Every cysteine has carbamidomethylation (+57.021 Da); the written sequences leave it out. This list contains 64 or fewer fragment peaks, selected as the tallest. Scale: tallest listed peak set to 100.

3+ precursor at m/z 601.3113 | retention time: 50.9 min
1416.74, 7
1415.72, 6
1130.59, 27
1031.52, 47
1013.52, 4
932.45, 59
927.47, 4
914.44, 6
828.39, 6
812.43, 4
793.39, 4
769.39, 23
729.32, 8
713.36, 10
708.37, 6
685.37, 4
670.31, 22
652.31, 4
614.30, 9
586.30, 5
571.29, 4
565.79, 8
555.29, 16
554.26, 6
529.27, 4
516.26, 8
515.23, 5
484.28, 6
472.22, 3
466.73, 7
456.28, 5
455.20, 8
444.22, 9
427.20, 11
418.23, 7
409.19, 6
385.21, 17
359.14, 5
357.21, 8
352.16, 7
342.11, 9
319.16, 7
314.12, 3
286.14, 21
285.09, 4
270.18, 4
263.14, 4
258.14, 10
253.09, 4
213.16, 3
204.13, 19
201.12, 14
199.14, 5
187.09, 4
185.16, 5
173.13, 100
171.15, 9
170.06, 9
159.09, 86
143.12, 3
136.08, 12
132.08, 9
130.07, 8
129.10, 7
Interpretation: SLWN[Deamidated]GIVVYVDHVDGK 95%
Molecular formula: C83H124N20O25 | Calculated mass: 1800.9046 Da | Mass error: +4.1 ppm | Share of listed intensity explained: 77% | Cleavages seen: 11 of 15 | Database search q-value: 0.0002 | Protein match: Electron transfer flavoprotein FAD-binding domain protein (etfA, B0MCR0) | Location: 68-83 | Protein's organism: Anaerostipes caccae
Assignments: {"y2": 204.13, "y3": 319.16, "y4": 418.23, "y5": 555.29, "y6": 670.31, "y7": 769.39, "y8": 932.45, "y8^2": 466.73, "y9": 1031.52, "y9^2": 516.26, "y10": 1130.59, "y10^2": 565.79, "y13": 1415.72, "y13^2": 708.37, "b2": 201.12, "y1-H2O": 129.10, "y6-H2O": 652.31, "y8-H2O": 914.44, "y9-H2O": 1013.52, "a2": 173.13, "int VV-CO": 171.15, "int IV-CO": 185.16, "int VV": 199.14, "int IV": 213.16, "int DH": 253.09, "int VY": 263.14, "int GIV": 270.18, "int N[Deamidated]GI": 286.14, "int VDH": 352.16, "int WN[Deamidated]G": 359.14, "int N[Deamidated]GIV": 385.21, "int HVDG": 409.19, "int LWN[Deamidated]G": 472.22, "int YVDH": 515.23, "imm. Y": 136.08, "imm. W": 159.09}

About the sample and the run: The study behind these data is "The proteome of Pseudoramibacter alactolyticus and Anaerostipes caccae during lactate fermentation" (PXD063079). Species listed for the study: Anaerostipes caccae and Pseudoramibacter alactolyticus. The sample: material: cells; time: mid-exponential phase. Cleaved with trypsin. Spectra were acquired by HCD fragmentation; the instrument was Q Exactive.